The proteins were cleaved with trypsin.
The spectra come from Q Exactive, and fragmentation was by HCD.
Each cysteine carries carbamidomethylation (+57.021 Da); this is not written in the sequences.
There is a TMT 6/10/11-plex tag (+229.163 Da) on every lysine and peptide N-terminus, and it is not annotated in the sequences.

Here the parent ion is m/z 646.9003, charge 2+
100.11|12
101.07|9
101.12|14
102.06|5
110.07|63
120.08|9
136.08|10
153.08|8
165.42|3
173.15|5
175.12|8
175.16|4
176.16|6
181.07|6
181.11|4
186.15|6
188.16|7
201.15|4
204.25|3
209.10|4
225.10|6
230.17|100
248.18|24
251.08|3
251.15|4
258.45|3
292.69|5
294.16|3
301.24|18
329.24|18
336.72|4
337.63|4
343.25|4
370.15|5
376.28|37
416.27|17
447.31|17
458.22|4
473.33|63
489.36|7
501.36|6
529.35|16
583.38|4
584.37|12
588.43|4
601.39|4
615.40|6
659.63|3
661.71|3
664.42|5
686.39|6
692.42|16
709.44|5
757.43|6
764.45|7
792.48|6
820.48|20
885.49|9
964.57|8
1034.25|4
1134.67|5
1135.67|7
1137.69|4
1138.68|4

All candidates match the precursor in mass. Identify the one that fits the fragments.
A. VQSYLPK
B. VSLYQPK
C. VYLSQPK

B, peptide VSLYQPK.

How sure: secure, 99%
Peak assignments:
230.17 → tag ion
473.33 → y2
376.28 → y1
820.48 → b5
301.24 → a1
329.24 → b1
416.27 → b2
529.35 → b3
692.42 → b4
584.37 → y3-NH3
136.08 → imm(Y)
101.07 → imm(Q)
964.57 → y6
764.45 → y4
501.36 → a3
792.48 → a5
664.42 → a4
583.38 → y3-H2O
601.39 → y3